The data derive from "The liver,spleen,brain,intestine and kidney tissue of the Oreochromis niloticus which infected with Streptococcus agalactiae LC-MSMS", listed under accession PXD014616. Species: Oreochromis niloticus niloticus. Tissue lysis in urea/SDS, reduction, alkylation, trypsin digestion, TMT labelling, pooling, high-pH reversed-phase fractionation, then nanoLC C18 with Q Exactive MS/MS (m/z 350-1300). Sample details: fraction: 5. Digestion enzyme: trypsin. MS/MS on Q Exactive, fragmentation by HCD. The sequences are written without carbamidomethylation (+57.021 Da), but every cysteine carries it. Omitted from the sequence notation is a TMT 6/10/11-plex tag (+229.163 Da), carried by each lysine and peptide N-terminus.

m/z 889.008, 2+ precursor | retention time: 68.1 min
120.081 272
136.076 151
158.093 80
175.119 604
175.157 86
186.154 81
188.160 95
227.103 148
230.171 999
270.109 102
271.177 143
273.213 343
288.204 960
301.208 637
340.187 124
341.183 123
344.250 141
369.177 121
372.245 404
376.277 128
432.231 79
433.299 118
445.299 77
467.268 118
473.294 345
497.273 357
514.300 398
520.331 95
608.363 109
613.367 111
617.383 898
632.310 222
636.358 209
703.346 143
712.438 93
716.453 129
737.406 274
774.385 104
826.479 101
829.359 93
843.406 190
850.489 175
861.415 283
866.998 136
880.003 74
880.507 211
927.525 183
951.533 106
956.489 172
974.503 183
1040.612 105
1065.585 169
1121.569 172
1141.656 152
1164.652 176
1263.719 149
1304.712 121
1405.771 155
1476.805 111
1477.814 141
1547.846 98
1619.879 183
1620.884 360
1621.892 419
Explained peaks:
y1 175.12
y2 288.20
y4 514.30
y5 613.37
y6 712.44
y7 826.48
y8 927.53
y9 1040.61
y10 1141.66
y11 1304.71
y12 1405.77
y13 1476.81
b1 301.21
b2 372.25
b3 473.29
b4 636.36
b5 737.41
b6 850.49
b7 951.53
b8 1065.59
b9 1164.65
b10 1263.72
y1-17 158.09
y2-17 271.18
y4-17 497.27
a1 273.21
a2 344.25
a3 445.30
a4 608.36
prec-18^2 880.00
internal PE 227.10
internal PEI 340.19
Y immonium 136.08
whole tag 230.17
y13 isotope 1477.81
Candidate: AATYTLTNVVPEIR
Confidence in the match: 99%
PTMs: only the fixed ones
Explained intensity: 61%
Bonds covered: 12 of 13
Protein match: Endonuclease domain-containing 1 protein (LOC100700115, I3J0B0)
Residues: 155-168
Species: Oreochromis niloticus
Measured neutral mass: 1776.001 Da